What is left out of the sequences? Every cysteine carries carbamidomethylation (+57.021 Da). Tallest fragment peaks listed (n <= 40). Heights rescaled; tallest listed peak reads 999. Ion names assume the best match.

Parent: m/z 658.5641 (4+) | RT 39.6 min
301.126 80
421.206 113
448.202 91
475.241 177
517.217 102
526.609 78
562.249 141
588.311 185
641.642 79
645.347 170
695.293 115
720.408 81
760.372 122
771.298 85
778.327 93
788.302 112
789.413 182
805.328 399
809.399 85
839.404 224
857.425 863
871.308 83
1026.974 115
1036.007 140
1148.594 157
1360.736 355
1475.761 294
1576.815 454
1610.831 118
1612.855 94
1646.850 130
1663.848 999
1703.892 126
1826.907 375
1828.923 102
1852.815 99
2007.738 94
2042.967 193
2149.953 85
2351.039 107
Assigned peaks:
m/z 448.202: b4
m/z 475.241: y3
m/z 562.249: b5
m/z 645.347: y5
m/z 760.372: y6
m/z 788.302: b7-NH3
m/z 805.328: b7
m/z 857.425: y7
m/z 1026.974: y17-NH3 2+
m/z 1148.594: y9
m/z 1360.736: y11
m/z 1475.761: y12
m/z 1576.815: y13
m/z 1663.848: y14
m/z 1826.907: y15
Candidate: FGGWNDQYSTDLVKYPDGIYHR 99%
Modified residues: none
Chemical formula: C121H167N31O36
Theoretical neutral mass: 2630.2190 Da
Explained intensity: 63%
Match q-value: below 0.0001
Organism: Flavobacterium johnsoniae
Order taken from the database: F1-W4, D6-Q7, L12-V13, K14-Y15, G18-I19, Y20-R22

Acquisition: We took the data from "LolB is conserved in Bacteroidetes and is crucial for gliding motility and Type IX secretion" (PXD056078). The sample under study is from Flavobacterium johnsoniae. Outer membrane fractions of Flavobacterium johnsoniae wild type and lolA1 or lolB1 deletion strains grown in rich CYE medium were compared by label-free proteomics. The aim was to see which outer membrane proteins and lipoproteins, especially gliding and Type IX secretion components, depend on LolA1 and LolB1. Protein cleavage by trypsin. Instrument of acquisition: timsTOF Pro.